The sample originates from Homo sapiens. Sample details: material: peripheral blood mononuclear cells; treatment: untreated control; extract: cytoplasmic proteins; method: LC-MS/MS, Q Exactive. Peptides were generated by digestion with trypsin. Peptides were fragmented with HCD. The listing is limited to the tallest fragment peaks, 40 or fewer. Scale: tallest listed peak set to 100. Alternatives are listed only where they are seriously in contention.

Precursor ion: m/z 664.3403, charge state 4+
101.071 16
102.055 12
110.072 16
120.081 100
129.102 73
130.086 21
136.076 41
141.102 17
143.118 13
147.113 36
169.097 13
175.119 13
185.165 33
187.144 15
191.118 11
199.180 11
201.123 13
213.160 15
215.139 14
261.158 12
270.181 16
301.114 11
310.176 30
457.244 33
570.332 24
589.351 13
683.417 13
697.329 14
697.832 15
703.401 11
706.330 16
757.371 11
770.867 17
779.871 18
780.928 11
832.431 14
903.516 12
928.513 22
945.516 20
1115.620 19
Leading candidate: N[Deamidated]GQNAAVVHRFESFPAGSTLIFYK
Confidence in the match: very likely
Alternatives: none in contention
PTMs: deamidation on N1
Formula: C122H180N32O35
Calculated monoisotopic mass: 2653.3289 Da
Precursor error: +1.2 ppm
Taxon: Homo sapiens
Precursor neutral mass: 2653.332 Da
Fragment matches: 101.071 Q immonium, 102.055 E immonium, 110.072 H immonium, 120.081 F immonium, 129.102 y1-H2O, 130.086 y1-NH3, 136.076 Y immonium, 141.102 PA-CO internal, 147.113 y1, 169.097 PA internal, 187.144 TL-CO internal, 215.139 TL internal, 261.158 IF internal, 270.181 AVV internal, 301.114 b3, 310.176 y2, 457.244 y3, 570.332 y4, 683.417 y5, 697.329 b13-H2O++, 697.832 b13-NH3++, 770.867 b14-H2O++, 779.871 b14++, 928.513 y8